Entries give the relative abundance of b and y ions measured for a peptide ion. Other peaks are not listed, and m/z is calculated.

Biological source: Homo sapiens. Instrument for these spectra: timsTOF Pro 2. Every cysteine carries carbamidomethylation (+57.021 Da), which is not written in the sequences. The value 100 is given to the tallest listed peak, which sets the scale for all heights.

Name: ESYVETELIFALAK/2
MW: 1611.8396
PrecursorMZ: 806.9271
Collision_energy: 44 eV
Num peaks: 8
380.145 80 b3
402.271 100 y4
549.340 64 y5
662.424 81 y6
904.550 62 y8
1005.598 56 y9
1134.641 48 y10
1233.709 52 y11

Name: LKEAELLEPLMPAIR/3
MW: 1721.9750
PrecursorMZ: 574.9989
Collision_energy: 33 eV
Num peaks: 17
359.240 35 y3
371.229 46 b3
399.239 29 y7²⁺
399.242 73 b7²⁺
442.266 18 b4
456.293 46 y4
571.309 55 b5
587.333 73 y5
684.393 57 b6
700.417 64 y6
797.470 100 y7
797.477 39 b7
926.513 96 y8
926.519 44 b8
1023.572 43 b9
1039.597 29 y9
1136.656 31 b10

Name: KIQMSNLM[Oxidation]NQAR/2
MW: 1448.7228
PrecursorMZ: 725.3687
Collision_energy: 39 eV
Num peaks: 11
501.285 38 b4
635.293 59 y5
748.377 100 y6
815.444 26 b7
862.420 54 y7
949.452 46 y8
962.480 44 b8
1076.523 58 b9
1080.492 100 y9
1208.551 84 y10
1321.635 50 y11

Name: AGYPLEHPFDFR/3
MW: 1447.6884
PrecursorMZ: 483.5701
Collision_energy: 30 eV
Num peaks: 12
322.187 98 y2
409.701 46 y6²⁺
437.214 51 y3
579.291 61 y9²⁺
584.283 24 y4
660.822 57 y10²⁺
681.336 100 y5
689.333 89 y11²⁺
818.394 31 y6
947.437 53 y7
1060.521 35 y8
1157.574 11 y9

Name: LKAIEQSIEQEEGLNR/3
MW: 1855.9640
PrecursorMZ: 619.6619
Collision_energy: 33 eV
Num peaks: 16
385.724 58 b7²⁺
426.307 39 b4
459.267 51 y4
544.273 46 y9²⁺
588.310 61 y5
635.338 52 b11²⁺
683.409 43 b6
717.353 100 y6
728.370 31 b13²⁺
770.441 62 b7
845.411 67 y7
883.525 49 b8
974.454 63 y8
1012.567 39 b9
1140.626 59 b10
1269.668 50 b11

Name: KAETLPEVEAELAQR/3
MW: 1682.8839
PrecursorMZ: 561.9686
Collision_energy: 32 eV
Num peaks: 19
272.160 63 b5²⁺
303.178 44 y2
329.182 44 b3
374.215 36 y3
487.299 50 y4
534.782 47 b10²⁺
543.314 31 b5
616.341 53 y5
640.366 100 b6
687.378 45 y6
755.393 53 b14²⁺
769.409 64 b7
816.421 78 y7
868.477 36 b8
915.489 22 y8
997.520 15 b9
1044.532 41 y9
1068.557 28 b10
1197.600 35 b11

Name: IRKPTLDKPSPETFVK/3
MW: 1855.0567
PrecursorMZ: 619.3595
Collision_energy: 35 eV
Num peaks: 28
393.250 27 y3
398.287 37 b3
412.753 49 b7²⁺
452.742 54 y8²⁺
476.801 100 b8²⁺
494.297 16 y4
516.790 43 y9²⁺
525.327 30 b9²⁺
568.843 49 b10²⁺
574.303 10 y10²⁺
596.388 38 b5
617.369 58 b11²⁺
623.340 49 y5
630.845 54 y11²⁺
681.891 40 b12²⁺
709.472 21 b6
720.393 68 y6
732.414 25 b13²⁺
793.943 58 y14²⁺
805.949 26 b14²⁺
807.425 76 y7
824.499 39 b7
855.483 77 b15²⁺
904.477 53 y8
952.594 53 b8
1032.572 19 y9
1136.679 23 b10
1147.599 22 y10

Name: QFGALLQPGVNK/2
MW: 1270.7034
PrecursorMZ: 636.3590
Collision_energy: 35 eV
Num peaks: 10
514.298 90 y5
630.361 41 b6
642.357 44 y6
755.441 38 y7
758.420 28 b7
868.525 47 y8
939.562 24 y9
996.584 100 y10
1011.562 26 b10
1143.652 34 y11

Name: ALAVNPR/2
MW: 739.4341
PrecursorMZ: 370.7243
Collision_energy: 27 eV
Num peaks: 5
272.172 43 y2
386.215 34 y3
485.283 97 y4
556.320 100 y5
669.404 30 y6

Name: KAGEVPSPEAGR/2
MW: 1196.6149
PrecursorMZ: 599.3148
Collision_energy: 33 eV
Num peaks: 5
485.272 51 b5
713.358 100 y7
941.469 31 y9
998.490 46 y10
1069.527 23 y11

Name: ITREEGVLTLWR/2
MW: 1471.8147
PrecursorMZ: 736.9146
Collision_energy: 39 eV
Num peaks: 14
371.240 72 b3
500.283 78 b4
575.330 37 y4
629.325 67 b5
686.347 37 b6
688.414 100 y5
785.415 48 b7
844.504 28 y7
898.499 27 b8
973.547 80 y8
999.547 63 b9
1102.589 63 y9
1112.631 47 b10
1298.710 62 b11

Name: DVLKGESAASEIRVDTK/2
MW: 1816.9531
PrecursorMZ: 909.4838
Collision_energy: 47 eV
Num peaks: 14
456.282 87 b4
513.303 63 b5
642.346 91 b6
800.415 74 b8
860.484 100 y7
871.452 57 b9
947.516 64 y8
1018.553 23 y9
1087.527 30 b11
1089.590 62 y10
1176.622 58 y11
1305.664 36 y12
1356.712 97 b13
1362.686 35 y13

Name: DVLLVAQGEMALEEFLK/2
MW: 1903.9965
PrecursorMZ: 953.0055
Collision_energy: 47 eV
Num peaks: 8
328.187 71 b3
441.271 66 b4
540.339 100 b5
665.350 62 y5
849.472 50 y7
1166.576 77 y10
1365.672 11 y12
1464.740 45 y13